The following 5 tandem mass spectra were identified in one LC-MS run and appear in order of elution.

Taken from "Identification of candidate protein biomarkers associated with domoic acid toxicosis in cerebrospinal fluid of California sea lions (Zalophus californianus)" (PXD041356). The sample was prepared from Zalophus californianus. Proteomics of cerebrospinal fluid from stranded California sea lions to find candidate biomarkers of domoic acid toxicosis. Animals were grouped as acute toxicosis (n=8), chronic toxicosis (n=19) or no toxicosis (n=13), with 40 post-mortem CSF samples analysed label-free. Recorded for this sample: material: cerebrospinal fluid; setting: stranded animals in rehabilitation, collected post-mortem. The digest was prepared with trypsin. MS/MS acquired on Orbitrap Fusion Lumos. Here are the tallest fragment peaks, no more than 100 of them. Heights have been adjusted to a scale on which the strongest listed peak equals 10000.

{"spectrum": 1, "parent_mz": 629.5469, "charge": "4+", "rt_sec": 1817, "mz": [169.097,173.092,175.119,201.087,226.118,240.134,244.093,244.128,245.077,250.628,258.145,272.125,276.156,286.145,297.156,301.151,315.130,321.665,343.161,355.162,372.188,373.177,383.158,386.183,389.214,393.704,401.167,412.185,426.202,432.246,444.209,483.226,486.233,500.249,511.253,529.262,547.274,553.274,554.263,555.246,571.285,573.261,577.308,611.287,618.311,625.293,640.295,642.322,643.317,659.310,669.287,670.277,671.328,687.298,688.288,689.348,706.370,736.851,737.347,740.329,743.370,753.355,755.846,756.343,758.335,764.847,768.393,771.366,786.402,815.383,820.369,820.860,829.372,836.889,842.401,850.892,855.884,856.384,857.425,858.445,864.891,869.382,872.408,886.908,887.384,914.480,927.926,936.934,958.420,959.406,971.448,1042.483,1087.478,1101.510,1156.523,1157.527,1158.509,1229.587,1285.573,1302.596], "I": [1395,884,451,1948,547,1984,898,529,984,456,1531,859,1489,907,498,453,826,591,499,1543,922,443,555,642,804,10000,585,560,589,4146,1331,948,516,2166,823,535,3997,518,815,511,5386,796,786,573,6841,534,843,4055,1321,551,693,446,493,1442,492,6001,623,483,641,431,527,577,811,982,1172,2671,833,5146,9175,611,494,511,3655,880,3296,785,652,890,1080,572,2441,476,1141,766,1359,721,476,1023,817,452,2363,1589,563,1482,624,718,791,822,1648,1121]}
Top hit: KGDAQAAEAEANEKDEAPAADGVEK at M+1 (confident)
Formula: C102H164N30O44
Taxon: Zalophus californianus
Observed mass: 2514.158 Da (M+1 peak)
Order taken from the database: K1-D3, G22-V23, E24-K25
Assignments: [(169.097, "b2-NH3"), (173.092, "AE-CO internal"), (201.087, "AE internal"), (240.134, "APA internal"), (244.093, "NE internal"), (244.128, "KD internal"), (245.077, "DE internal"), (250.628, "b5^2+"), (258.145, "y2-H2O"), (272.125, "AAE internal"), (276.156, "y2"), (286.145, "b6^2+"), (301.151, "b3"), (315.130, "DAQ internal"), (321.665, "b7^2+"), (343.161, "AAEA internal"), (355.162, "b4-NH3"), (372.188, "b4"), (386.183, "b8^2+"), (393.704, "y8^2+"), (401.167, "AEAE internal"), (412.185, "PAADG internal"), (432.246, "y4"), (444.209, "KDEA internal"), (483.226, "b5-NH3"), (500.249, "b5"), (511.253, "PAADGV internal"), (529.262, "y5-H2O"), (547.274, "y5"), (553.274, "b6-H2O"), (554.263, "b6-NH3"), (571.285, "b6"), (618.311, "y6"), (625.293, "b7-NH3"), (642.322, "b7"), (689.348, "y7"), (736.851, "y14^2+"), (737.347, "y14^2+ isotope"), (743.370, "a8"), (753.355, "b8-H2O"), (755.846, "b15-H2O^2+"), (756.343, "b15-NH3^2+"), (764.847, "b15^2+"), (768.393, "y8-H2O"), (771.366, "b8"), (786.402, "y8"), (820.369, "b16-H2O^2+"), (820.860, "b16-NH3^2+"), (829.372, "b16^2+"), (836.889, "y16^2+"), (842.401, "b9"), (855.884, "b17-H2O^2+"), (856.384, "b17-NH3^2+"), (864.891, "b17^2+"), (872.408, "y17^2+"), (927.926, "y18-H2O^2+"), (936.934, "y18^2+"), (971.448, "b10"), (1042.483, "b11"), (1101.510, "y11"), (1156.523, "b12"), (1157.527, "b12 isotope"), (1285.573, "b13")]

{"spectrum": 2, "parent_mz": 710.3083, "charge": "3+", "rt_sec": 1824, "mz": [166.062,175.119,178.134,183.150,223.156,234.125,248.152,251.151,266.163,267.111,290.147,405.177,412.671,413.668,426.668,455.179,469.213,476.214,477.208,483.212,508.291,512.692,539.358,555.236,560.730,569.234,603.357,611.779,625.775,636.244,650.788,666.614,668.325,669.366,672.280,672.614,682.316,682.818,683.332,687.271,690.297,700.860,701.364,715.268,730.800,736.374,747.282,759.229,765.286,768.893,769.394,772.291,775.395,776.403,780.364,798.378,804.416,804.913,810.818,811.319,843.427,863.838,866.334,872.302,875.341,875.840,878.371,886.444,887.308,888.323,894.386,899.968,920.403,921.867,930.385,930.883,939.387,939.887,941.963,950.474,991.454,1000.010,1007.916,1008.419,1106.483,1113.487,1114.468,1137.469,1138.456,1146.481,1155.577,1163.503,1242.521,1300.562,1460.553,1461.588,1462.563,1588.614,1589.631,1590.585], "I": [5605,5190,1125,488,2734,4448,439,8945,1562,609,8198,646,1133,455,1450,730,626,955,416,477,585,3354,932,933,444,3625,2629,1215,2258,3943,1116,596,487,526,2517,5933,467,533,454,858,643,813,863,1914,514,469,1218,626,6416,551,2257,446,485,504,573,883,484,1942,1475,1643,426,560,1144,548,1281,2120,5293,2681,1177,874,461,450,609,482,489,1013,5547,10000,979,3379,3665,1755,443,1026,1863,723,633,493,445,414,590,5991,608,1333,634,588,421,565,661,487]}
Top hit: IHKEC[Carbamidomethyl]C[Carbamidomethyl]HGDLLEC[Carbamidomethyl]ADDR at M+1 (confident)
Formula: C84H134N28O31S3
Taxon: Zalophus californianus
Observed mass: 2127.903 Da (M+1 peak)
Order taken from the database: none
Assignments: [(175.119, "y1"), (223.156, "a2"), (251.151, "b2"), (266.163, "HK internal"), (290.147, "y2"), (405.177, "y3"), (476.214, "y4"), (483.212, "b7^2+"), (508.291, "b4"), (555.236, "HKEC[Carbamidomethyl] internal"), (569.234, "b9^2+"), (625.775, "b10^2+"), (636.244, "y5"), (650.788, "y11^2+"), (668.325, "b5"), (672.280, "y16^3+"), (672.614, "y16^3+ isotope"), (682.316, "b11^2+"), (682.818, "b11^2+ isotope"), (730.800, "y12^2+"), (747.282, "y6-H2O"), (765.286, "y6"), (810.818, "y13^2+"), (811.319, "b6-NH3"), (866.334, "y14-H2O^2+"), (875.341, "y14^2+"), (875.840, "y14^2+ isotope"), (878.371, "y7"), (930.385, "y15-H2O^2+"), (930.883, "y15-NH3^2+"), (939.387, "y15^2+"), (939.887, "y15^2+ isotope"), (991.454, "y8"), (1007.916, "y16^2+"), (1008.419, "y16^2+ isotope"), (1106.483, "y9"), (1137.469, "b9"), (1146.481, "y10-NH3"), (1163.503, "y10"), (1300.562, "y11")]

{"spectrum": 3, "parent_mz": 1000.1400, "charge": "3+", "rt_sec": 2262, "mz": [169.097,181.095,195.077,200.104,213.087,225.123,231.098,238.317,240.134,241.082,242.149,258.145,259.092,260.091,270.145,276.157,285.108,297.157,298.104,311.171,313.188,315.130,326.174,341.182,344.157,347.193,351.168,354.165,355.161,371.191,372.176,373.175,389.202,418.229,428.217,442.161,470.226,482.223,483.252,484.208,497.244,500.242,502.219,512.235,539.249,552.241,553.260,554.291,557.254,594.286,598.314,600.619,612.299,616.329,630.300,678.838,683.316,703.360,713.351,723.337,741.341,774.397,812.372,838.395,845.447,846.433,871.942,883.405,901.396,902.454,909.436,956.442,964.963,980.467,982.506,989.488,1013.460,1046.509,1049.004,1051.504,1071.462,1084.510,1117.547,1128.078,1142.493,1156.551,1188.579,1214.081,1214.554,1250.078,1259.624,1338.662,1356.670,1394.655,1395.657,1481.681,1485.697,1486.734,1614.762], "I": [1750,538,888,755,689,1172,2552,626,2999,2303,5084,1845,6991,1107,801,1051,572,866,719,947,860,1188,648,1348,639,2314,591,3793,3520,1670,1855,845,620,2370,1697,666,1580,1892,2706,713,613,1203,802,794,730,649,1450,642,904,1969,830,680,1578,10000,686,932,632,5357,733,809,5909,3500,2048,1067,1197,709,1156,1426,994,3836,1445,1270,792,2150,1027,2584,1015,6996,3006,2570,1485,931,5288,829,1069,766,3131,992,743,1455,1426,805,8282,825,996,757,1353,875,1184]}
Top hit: EELQAN[Deamidated]GSAPAADKEEPAAAGSGAASPTAAEK at M+1 (probable)
Formula: C123H197N35O52
Taxon: Zalophus californianus
Observed mass: 2997.398 Da (M+1 peak)
Order taken from the database: G7-S8, P10-A11, A12-D13, P27-T28, E31-K32
Assignments: [(169.097, "AP internal"), (200.104, "QA internal"), (231.098, "a2"), (240.134, "APA internal"), (241.082, "b2-H2O"), (242.149, "LQ internal"), (258.145, "y2-H2O"), (259.092, "b2"), (270.145, "PTA internal"), (276.157, "y2"), (311.171, "APAA internal"), (313.188, "LQA internal"), (315.130, "QAN[Deamidated] internal"), (341.182, "PTAA internal"), (347.193, "y3"), (354.165, "b3-H2O"), (355.161, "PAAD internal"), (371.191, "ELQ internal"), (372.176, "b3"), (418.229, "y4"), (470.226, "PTAAE internal"), (482.223, "b4-H2O"), (483.252, "PAADK internal"), (500.242, "b4"), (553.260, "b5-H2O"), (598.314, "y6-H2O"), (612.299, "PAADKE internal"), (616.329, "y6"), (678.838, "y16^2+"), (683.316, "b14-H2O^2+"), (703.360, "y7"), (774.397, "y8"), (812.372, "b16-H2O^2+"), (845.447, "y9"), (871.942, "y19^2+"), (901.396, "b9"), (902.454, "y10"), (956.442, "y21-NH3^2+"), (964.963, "y21^2+"), (989.488, "y11"), (1046.509, "y12"), (1049.004, "y23^2+"), (1084.510, "y24^2+"), (1117.547, "y13"), (1156.551, "y26^2+"), (1188.579, "y14"), (1214.081, "y27^2+"), (1259.624, "y15"), (1338.662, "y16-H2O"), (1356.670, "y16"), (1485.697, "y17"), (1614.762, "y18")]

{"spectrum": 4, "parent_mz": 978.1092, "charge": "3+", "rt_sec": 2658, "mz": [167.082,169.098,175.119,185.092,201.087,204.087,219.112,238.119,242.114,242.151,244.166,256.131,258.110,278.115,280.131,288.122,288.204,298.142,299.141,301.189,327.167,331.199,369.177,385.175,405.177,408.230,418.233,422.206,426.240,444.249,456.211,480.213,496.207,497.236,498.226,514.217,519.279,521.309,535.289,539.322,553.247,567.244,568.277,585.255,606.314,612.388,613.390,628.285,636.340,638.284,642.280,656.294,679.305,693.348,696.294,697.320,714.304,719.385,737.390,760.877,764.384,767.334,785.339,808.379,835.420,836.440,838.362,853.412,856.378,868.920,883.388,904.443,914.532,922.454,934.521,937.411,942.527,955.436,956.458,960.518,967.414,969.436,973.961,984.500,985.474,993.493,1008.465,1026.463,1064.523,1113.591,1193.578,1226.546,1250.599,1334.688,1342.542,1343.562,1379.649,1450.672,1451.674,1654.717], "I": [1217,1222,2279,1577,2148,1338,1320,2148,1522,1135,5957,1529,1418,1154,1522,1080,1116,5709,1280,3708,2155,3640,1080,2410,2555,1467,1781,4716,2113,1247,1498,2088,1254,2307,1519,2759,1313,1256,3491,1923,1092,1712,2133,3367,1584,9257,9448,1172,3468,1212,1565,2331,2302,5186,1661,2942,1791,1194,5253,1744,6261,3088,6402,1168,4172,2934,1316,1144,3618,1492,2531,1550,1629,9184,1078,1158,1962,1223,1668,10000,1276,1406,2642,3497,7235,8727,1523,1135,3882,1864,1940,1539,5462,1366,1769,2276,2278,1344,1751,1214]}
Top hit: EAPAESEAAEPGSPSAAEGEAASAASSTSSPK at M+1 (confident)
Formula: C118H187N33O54
Taxon: Zalophus californianus
Observed mass: 2931.306 Da (M+1 peak)
Order taken from the database: E1-A2, P11-S13, P14-A16, P31-K32
Assignments: [(167.082, "SP-H2O internal"), (169.098, "AP internal"), (185.092, "SP internal"), (201.087, "b2"), (238.119, "PSA-H2O internal"), (242.114, "PGS internal"), (244.166, "y2"), (256.131, "PSA internal"), (258.110, "AEG internal"), (280.131, "b3-H2O"), (288.122, "AES internal"), (298.142, "b3"), (327.167, "PSAA internal"), (331.199, "y3"), (369.177, "b4"), (385.175, "PAES internal"), (418.233, "y4"), (456.211, "PSAAE internal"), (480.213, "b5-H2O"), (497.236, "PGSPSA internal"), (498.226, "b5"), (514.217, "PAESE internal"), (519.279, "y5"), (567.244, "b6-H2O"), (585.255, "b6"), (606.314, "y6"), (693.348, "y7"), (696.294, "b7-H2O"), (714.304, "b7"), (764.384, "y8"), (767.334, "b8-H2O"), (785.339, "b8"), (835.420, "y9"), (838.362, "b9-H2O"), (853.412, "y19^2+"), (856.378, "b9"), (904.443, "y10-H2O"), (922.454, "y10"), (967.414, "b10-H2O"), (973.961, "y22^2+"), (993.493, "y11"), (1064.523, "y12"), (1193.578, "y13"), (1226.546, "b13"), (1250.599, "y14"), (1379.649, "y15"), (1450.672, "y16"), (1451.674, "y16 isotope")]

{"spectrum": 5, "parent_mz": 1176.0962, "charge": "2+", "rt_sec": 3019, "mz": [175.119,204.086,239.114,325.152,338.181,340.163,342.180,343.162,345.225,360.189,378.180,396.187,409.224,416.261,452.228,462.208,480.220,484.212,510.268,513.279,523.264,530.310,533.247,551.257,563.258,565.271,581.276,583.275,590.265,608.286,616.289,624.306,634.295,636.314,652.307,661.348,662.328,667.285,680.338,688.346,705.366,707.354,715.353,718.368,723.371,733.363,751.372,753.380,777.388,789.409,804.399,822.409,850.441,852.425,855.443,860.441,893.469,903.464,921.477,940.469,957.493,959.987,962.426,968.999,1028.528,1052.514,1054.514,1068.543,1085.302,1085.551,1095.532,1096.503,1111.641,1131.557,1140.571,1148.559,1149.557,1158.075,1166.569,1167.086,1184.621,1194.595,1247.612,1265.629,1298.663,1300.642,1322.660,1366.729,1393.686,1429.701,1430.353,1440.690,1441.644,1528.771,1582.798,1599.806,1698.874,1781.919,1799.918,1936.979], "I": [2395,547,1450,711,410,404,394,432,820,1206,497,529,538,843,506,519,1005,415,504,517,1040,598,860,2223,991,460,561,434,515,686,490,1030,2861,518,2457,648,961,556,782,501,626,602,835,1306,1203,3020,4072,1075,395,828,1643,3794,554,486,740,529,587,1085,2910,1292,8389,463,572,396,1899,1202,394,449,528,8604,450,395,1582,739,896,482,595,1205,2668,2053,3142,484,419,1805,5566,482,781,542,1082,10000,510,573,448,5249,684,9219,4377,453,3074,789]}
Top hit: APGSTHTVAVMNVGAPAAGMNAAVR at M+1 (confident)
Formula: C98H164N32O31S2
Taxon: Zalophus californianus
Observed mass: 2350.178 Da (M+1 peak)
Order taken from the database: A1-T5, A23-V24
Assignments: [(175.119, "y1"), (239.114, "TH internal"), (338.181, "HTV internal"), (340.163, "THT internal"), (343.162, "PGST internal"), (345.225, "y3"), (396.187, "b5-H2O"), (416.261, "y4"), (480.220, "PGSTH internal"), (513.279, "y5-NH3"), (523.264, "a6"), (530.310, "y5"), (533.247, "b6-H2O"), (551.257, "b6"), (624.306, "b13-H2O^2+"), (634.295, "b7-H2O"), (652.307, "b7"), (661.348, "y6"), (688.346, "b15-H2O^2+"), (715.353, "y15^2+"), (718.368, "y7"), (733.363, "b8-H2O"), (751.372, "b8"), (789.409, "y8"), (804.399, "b9-H2O"), (822.409, "b9"), (860.441, "y9"), (903.464, "b10-H2O"), (921.477, "b10"), (940.469, "y10-NH3"), (957.493, "y10"), (959.987, "y20-H2O^2+"), (968.999, "y20^2+"), (1028.528, "y11"), (1052.514, "b11"), (1054.514, "y22-NH3^2+"), (1085.551, "y12"), (1131.557, "y24-NH3^2+"), (1148.559, "b12-H2O"), (1149.557, "b12-H2O isotope"), (1166.569, "b12"), (1167.086, "parent-NH3^2+"), (1184.621, "y13"), (1247.612, "b13-H2O"), (1265.629, "b13"), (1298.663, "y14"), (1322.660, "b14"), (1393.686, "b15"), (1429.701, "y15"), (1528.771, "y16"), (1599.806, "y17"), (1698.874, "y18"), (1781.919, "y19-H2O"), (1799.918, "y19"), (1936.979, "y20")]